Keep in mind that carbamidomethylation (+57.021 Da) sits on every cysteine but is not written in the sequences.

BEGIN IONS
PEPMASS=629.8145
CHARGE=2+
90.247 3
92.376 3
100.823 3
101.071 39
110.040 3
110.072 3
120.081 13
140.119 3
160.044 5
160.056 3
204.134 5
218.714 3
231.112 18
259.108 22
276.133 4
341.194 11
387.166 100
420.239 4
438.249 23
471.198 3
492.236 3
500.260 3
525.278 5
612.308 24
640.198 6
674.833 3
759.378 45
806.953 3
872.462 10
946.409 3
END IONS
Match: WEALPAM(ox)PTAR (prob. 60%)
Observed mass: 1257.614 Da
Assignments:
ion	m/z
b3+	387.166
y7+	759.378
y8+	872.462
b4+	500.260

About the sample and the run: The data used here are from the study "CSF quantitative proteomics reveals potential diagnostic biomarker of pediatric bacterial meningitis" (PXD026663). The biological material was derived from Homo sapiens. Sample details: material: cerebrospinal fluid. Protein digestion was performed with trypsin. Spectra were acquired on Q Exactive. The peak lists were processed by MaxQuant, which moves fragments of known charge to their 1+ m/z.